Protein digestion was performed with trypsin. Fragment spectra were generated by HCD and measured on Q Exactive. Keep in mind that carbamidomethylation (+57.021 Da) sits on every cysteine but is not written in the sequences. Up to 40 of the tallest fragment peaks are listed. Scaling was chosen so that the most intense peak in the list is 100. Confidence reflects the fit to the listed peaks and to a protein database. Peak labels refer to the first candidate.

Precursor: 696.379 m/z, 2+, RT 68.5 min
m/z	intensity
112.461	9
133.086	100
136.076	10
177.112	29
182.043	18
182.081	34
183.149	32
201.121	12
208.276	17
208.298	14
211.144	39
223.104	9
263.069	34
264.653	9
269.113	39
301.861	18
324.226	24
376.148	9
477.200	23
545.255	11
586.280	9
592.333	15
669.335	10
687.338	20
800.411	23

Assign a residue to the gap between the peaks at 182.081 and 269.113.
Gap of 87.032 observed, consistent with residue mass 87.032 for serine (S).

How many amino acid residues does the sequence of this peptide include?
12 residues long.

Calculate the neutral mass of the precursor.
Mass (neutral) 1390.743 Da, computed as (m/z − 1.00728) × 2.

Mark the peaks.
y1 +Y 182.081, y2 +S 269.113, y5 +PLI 592.333, b2 +DM[Oxidation] 263.069, b4 +IT 477.200, b6 +PI 687.338, int(PIL) 324.226, imm(Y) 136.076

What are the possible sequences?
DM[Oxidation]ITPILPLISY
Confidence in the match: 0.99

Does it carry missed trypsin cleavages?
Zero.